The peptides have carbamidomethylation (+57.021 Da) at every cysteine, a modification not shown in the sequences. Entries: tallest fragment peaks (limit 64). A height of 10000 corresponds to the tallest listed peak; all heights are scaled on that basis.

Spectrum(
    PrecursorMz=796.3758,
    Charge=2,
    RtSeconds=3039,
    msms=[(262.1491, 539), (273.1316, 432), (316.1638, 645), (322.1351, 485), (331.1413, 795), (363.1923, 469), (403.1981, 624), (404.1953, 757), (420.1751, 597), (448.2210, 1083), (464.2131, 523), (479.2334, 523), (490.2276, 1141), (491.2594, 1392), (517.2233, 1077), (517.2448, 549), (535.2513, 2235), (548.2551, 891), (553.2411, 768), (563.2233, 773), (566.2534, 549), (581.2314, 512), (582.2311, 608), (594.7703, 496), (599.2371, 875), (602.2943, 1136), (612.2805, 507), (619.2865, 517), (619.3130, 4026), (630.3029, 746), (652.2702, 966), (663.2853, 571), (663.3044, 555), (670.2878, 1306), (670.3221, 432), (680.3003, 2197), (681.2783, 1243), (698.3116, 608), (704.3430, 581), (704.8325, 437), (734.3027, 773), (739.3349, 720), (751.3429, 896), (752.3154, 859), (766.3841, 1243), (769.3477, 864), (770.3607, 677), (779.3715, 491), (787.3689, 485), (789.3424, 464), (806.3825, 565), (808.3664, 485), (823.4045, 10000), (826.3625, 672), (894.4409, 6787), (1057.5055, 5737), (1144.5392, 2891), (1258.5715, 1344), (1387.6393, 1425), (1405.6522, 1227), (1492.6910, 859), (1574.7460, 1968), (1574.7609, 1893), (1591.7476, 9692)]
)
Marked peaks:
mz,ion
262.1491,y2
316.1638,b3-H2O
363.1923,y3
403.1981,y7-H2O(2+)
404.1953,internal FQQ
448.2210,b4
491.2594,y4
517.2448,b5-H2O
535.2513,b5
602.2943,y5-NH3
619.3130,y5
670.3221,a6
680.3003,b6-H2O
681.2783,b6-NH3
698.3116,b6
751.3429,b7-H2O
752.3154,b7-NH3
766.3841,y6
769.3477,b7
787.3689,prec-H2O(2+)
806.3825,y7-NH3
808.3664,b8-H2O
823.4045,y7
826.3625,b8
894.4409,y8
1057.5055,y9
1144.5392,y10
1258.5715,y11
1387.6393,y12-H2O
1405.6522,y12
1492.6910,y13
1591.7476,prec
Proposed sequence: VSFNSYAGFQQTSR (99%)
PTMs: none
Formula: C70H102N20O23
Calculated mass: 1590.7427 Da
Precursor mass error: -3.5 ppm
Intensity explained: 73%
From protein: TonB-linked outer membrane protein, SusC/RagA family (SAMN05444388_105177, A0A1M5NZ50)
Residues: 231-244
Taxon: Flavobacterium johnsoniae
Precursor neutral mass: 1590.737 Da
Order not shown by the fragments: S13-R14

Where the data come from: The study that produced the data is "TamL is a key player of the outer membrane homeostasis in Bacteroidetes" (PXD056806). Species of origin: Flavobacterium johnsoniae. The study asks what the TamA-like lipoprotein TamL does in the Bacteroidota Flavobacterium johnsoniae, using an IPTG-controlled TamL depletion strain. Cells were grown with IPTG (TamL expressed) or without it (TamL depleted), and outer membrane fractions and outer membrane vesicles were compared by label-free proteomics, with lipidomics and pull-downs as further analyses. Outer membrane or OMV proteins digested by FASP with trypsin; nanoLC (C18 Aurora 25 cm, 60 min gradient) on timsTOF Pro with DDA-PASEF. Experimental condition: medium: CYE medium. Proteins were digested with trypsin. The experiment used timsTOF Pro as its mass spectrometer.